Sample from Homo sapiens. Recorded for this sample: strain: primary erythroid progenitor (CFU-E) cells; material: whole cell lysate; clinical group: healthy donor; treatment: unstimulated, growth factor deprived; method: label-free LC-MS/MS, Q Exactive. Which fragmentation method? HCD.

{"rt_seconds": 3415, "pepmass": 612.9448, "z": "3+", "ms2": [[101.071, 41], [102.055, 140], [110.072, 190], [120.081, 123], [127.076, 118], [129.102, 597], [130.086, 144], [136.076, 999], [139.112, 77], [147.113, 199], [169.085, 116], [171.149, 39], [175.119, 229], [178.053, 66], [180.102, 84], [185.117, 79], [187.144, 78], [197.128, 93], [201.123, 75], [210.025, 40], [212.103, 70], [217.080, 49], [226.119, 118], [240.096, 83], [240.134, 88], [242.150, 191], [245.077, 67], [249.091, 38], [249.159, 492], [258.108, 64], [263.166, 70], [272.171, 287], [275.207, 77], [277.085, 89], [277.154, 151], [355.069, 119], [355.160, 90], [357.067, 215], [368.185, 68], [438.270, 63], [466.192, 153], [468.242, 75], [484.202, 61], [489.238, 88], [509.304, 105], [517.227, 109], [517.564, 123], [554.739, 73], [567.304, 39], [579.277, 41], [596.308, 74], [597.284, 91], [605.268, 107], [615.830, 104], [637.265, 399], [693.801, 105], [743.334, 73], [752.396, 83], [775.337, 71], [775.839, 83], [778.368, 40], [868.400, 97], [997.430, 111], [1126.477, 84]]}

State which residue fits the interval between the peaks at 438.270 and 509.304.
The gap equals 71.034 and corresponds to alanine (A), which has a residue mass of 71.037.

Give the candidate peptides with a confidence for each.
1. MRYLM(ox)EEDEDAYKK [95%]

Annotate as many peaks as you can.
102.055 is imm E, 129.102 is y1-H2O, 130.086 is y1-NH3, 136.076 is imm Y, 147.113 is y1, 275.207 is y2, 368.185 is y6-H2O^2, 438.270 is y3, 509.304 is y4, 517.227 is y12^3, 517.564 is y12^3 M+1, 554.739 is y9-H2O^2, 605.268 is y10-CH4SO^2, 637.265 is y10^2, 693.801 is y11^2, 743.334 is y12-CH4SO^2, 775.337 is y12^2, 775.839 is y12^2 M+1, 868.400 is y7, 997.430 is y8, 1126.477 is y9